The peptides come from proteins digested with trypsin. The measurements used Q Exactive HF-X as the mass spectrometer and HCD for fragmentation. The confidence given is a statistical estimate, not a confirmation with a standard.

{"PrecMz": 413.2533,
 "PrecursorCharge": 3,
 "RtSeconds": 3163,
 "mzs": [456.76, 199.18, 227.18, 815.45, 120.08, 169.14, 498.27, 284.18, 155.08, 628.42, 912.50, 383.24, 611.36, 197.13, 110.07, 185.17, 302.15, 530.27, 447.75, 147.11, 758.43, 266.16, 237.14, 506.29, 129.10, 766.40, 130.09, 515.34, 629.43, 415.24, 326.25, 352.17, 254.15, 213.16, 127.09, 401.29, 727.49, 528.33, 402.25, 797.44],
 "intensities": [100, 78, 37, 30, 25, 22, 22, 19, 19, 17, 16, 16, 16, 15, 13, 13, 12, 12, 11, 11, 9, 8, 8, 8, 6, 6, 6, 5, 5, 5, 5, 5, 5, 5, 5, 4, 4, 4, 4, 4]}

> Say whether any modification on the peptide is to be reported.
Nope.

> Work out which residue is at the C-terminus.
Lysine (K)

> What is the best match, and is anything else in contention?
LIVPGFIDVHK (almost certain, 99%)

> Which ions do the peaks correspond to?
147.11 -> y1, 284.18 -> y2, 383.24 -> y3, 498.27 -> y4, 611.36 -> y5, 758.43 -> y6, 815.45 -> y7, 912.50 -> y8, 456.76 -> y8++, 506.29 -> y9++, 227.18 -> b2, 326.25 -> b3, 129.10 -> y1-H2O, 130.09 -> y1-NH3, 266.16 -> y2-H2O, 797.44 -> y7-H2O, 447.75 -> y8-H2O++, 199.18 -> a2, 127.09 -> int. PG-CO, 155.08 -> int. PG, 169.14 -> int. VP-CO, 185.17 -> int. IV-CO, 197.13 -> int. VP, 213.16 -> int. IV, 237.14 -> int. VH, 254.15 -> int. VPG, 302.15 -> int. PGF, 352.17 -> int. DVH, 415.24 -> int. PGFI, 530.27 -> int. PGFID, 110.07 -> Imm-H, 120.08 -> Imm-F